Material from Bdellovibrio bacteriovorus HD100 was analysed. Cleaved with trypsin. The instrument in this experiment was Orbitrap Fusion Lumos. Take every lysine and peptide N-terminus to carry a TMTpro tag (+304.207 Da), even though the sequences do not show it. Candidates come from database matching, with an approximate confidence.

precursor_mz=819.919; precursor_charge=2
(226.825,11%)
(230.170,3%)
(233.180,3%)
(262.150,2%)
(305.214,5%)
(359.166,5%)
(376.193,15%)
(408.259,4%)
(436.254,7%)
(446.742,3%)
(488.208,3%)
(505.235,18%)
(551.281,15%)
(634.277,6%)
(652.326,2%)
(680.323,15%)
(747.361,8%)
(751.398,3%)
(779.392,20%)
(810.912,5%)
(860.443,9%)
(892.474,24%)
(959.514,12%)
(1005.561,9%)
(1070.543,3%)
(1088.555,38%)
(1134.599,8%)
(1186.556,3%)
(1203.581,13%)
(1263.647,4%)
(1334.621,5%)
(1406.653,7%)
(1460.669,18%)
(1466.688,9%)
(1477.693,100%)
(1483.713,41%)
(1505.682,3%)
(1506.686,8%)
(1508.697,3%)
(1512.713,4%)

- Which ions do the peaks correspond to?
  262.15 = y2 +SR; 376.19 = y3 +N; 505.24 = y4 +E; 634.28 = y5 +E; 747.36 = y6 +L; 860.44 = y7 +L; 959.51 = y8 +V; 1088.56 = y9 +E; 1203.58 = y10 +D; 436.25 = b1 +M; 551.28 = b2 +D; 680.32 = b3 +E; 779.39 = b4 +V; 892.47 = b5 +L; 1005.56 = b6 +L; 1134.60 = b7 +E; 1263.65 = b8 +E; 359.17 = y3-NH3; 488.21 = y4-NH3; 1070.54 = y9-H2O; 1186.56 = y10-NH3; 408.26 = a1; 652.33 = a3; 751.40 = a4; 810.91 = prec-H2O²⁺; 305.21 = whole tag

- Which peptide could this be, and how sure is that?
  MDEVLLEENSR - 0.99